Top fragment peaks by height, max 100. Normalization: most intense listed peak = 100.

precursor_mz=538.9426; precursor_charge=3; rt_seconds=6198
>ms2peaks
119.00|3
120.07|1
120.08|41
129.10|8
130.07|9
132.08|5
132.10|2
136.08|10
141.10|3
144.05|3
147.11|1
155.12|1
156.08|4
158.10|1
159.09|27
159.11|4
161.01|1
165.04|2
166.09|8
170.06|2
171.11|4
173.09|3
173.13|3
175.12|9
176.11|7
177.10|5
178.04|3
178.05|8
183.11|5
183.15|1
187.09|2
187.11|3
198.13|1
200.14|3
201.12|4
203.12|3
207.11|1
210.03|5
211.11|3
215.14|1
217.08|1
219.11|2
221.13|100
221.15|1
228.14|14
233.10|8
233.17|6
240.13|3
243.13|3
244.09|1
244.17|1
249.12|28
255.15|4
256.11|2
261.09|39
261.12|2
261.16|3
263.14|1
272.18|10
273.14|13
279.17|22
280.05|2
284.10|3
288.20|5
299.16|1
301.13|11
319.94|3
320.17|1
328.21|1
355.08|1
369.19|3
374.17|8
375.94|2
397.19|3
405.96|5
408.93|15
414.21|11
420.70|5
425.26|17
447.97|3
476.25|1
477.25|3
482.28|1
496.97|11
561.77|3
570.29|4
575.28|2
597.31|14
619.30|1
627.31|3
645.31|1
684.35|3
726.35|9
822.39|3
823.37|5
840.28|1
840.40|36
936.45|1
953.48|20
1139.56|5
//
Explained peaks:
| m/z | ion |
|---|---|
| 175.12 | y1+ |
| 288.20 | y2+ |
| 425.26 | y3+ |
| 597.31 | y5+ |
| 299.16 | y5++ |
| 726.35 | y6+ |
| 840.40 | y7+ |
| 420.70 | y7++ |
| 953.48 | y8+ |
| 477.25 | y8++ |
| 1139.56 | y9+ |
| 570.29 | y9++ |
| 627.31 | y10++ |
| 249.12 | b2+ |
| 476.25 | b4+ |
| 822.39 | y7-H2O+ |
| 823.37 | y7-NH3+ |
| 936.45 | y8-NH3+ |
| 561.77 | y9-NH3++ |
| 645.31 | b5-NH3+ |
| 221.13 | a2+ |
| 200.14 | int(LN-CO) |
| 228.14 | int(LN) |
| 233.17 | int(FL-CO) |
| 244.09 | int(NE) |
| 261.16 | int(FL) |
| 273.14 | int(NW-CO) |
| 301.13 | int(NW) |
| 414.21 | int(LNW) |
| 120.08 | Imm-F |
| 159.09 | Imm-W |
Possible sequences:
#1 TFLNWINEGDHLR - 0.99
Formula: C73H107N21O21
Monoisotopic mass: 1613.7950 Da
Error: +6.8 ppm
Share of listed intensity explained: 57%
Backbone bonds with an ion: 10 of 12
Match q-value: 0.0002
Protein: Arginine kinase 1 (NEMVEDRAFT_v1g79604, A7RER2)
Residues: 241-253
Neutral mass: 1613.806 Da

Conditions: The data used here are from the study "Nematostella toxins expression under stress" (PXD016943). organism=Nematostella vectensis. For digestion, trypsin was used. Setup: Q Exactive, HCD.